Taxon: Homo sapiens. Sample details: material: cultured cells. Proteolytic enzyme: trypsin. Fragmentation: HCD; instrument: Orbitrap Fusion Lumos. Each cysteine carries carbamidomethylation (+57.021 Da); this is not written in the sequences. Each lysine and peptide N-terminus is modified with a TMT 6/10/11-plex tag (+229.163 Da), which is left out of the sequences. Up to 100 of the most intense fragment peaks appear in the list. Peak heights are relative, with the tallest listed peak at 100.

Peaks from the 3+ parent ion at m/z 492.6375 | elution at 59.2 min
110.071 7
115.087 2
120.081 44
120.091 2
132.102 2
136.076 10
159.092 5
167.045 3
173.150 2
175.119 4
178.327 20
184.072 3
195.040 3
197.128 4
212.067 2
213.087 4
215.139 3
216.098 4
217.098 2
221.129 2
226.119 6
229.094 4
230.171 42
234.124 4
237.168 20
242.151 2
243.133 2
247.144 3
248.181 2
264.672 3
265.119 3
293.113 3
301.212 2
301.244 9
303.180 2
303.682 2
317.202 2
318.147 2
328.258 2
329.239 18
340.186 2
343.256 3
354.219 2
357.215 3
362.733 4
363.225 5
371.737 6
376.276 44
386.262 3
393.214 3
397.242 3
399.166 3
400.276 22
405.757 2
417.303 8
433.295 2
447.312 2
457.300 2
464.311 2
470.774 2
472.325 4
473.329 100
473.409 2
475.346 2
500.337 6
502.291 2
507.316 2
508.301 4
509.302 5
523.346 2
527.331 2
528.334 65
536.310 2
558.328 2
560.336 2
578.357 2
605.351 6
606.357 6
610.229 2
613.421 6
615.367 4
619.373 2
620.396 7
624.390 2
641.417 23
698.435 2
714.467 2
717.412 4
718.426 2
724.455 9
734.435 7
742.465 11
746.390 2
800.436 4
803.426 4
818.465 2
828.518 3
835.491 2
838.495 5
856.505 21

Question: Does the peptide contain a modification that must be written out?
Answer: No reportable modification.

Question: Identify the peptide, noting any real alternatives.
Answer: VAQLTNFPK 0.99

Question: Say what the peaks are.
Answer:
| m/z | ion |
|---|---|
| 120.081 | immonium F |
| 197.128 | internal LT-H2O |
| 215.139 | internal LT |
| 216.098 | internal TN |
| 230.171 | intact tag |
| 237.168 | y2++ |
| 242.151 | internal QL |
| 301.244 | a1 |
| 329.239 | b1 |
| 376.276 | y1 |
| 400.276 | b2 |
| 473.329 | y2 |
| 500.337 | a3 |
| 528.334 | b3 |
| 613.421 | a4 |
| 620.396 | y3 |
| 624.390 | b4-NH3 |
| 641.417 | b4 |
| 714.467 | a5 |
| 717.412 | y4-NH3 |
| 724.455 | b5-H2O |
| 734.435 | y4 |
| 742.465 | b5 |
| 818.465 | y5-NH3 |
| 828.518 | a6 |
| 835.491 | y5 |
| 838.495 | b6-H2O |
| 856.505 | b6 |